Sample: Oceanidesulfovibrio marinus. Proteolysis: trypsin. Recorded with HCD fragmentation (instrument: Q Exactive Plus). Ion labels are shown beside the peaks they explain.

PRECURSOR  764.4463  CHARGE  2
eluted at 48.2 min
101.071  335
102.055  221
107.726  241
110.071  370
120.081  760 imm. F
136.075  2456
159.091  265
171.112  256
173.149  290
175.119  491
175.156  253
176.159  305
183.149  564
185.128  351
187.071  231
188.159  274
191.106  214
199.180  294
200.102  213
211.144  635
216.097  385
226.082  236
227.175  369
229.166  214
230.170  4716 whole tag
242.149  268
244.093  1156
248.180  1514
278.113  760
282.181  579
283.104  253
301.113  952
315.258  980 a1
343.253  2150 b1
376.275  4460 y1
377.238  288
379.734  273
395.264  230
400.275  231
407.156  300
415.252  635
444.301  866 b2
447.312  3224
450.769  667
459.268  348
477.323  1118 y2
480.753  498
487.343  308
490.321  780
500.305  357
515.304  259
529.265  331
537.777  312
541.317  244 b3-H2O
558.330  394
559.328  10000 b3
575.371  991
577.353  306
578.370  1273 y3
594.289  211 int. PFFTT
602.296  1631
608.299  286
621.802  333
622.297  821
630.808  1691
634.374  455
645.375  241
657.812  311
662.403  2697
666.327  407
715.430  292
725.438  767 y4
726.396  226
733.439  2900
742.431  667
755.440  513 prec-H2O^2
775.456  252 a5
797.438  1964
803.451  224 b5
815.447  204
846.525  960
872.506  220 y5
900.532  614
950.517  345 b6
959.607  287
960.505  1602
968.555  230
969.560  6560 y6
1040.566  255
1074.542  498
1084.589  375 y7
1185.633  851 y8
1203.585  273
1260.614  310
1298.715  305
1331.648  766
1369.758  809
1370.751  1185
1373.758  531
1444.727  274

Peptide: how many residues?
Peptide length = 9 residues.

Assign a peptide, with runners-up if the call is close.
(tmt)-LTDPFFTTK(tmt) (99%)

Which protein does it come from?
histidine kinase (DQK91_04280, A0A6P1ZKK6), residues 436 to 444.

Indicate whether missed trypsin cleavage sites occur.
No, none.

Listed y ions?
y1, y2, y3, y4, y5, y6, y7 and y8.

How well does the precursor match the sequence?
Theoretical m/z = 764.4448, thus error = +2.0 ppm.